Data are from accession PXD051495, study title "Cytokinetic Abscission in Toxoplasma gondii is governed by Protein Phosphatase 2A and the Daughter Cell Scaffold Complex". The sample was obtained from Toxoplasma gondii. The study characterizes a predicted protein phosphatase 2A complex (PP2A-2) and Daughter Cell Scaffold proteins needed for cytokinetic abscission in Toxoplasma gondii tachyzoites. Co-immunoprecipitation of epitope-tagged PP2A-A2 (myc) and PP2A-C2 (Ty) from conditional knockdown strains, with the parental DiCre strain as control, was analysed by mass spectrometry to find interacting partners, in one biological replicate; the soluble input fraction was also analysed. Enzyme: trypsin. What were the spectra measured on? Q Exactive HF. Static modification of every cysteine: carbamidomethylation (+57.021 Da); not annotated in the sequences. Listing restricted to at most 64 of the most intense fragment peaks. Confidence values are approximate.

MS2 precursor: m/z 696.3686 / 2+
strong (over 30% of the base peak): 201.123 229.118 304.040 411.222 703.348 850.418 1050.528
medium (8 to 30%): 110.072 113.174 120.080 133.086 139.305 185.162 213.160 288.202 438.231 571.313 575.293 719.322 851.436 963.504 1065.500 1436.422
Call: DLISIFGAHGYAK, 99%
PTMs: none
Elemental formula: C65H98N16O18
Precursor mass error: -1.3 ppm
Intensity explained: 68%
Bonds covered: 7 of 12
Protein: Uncharacterized protein (TGME49_215350, A0A125YJP3)
Protein positions: 130-142
Protein's organism: Toxoplasma gondii
Residues the ladder does not order: D1-L2, G7-A8, G10-K13
Assignments: 438.231 (y4), 575.293 (y5), 703.348 (y7), 850.418 (y8), 963.504 (y9), 1050.528 (y10), 229.118 (b2), 411.222 (b4-H2O), 201.123 (a2), 110.072 (imm. H), 120.080 (imm. F)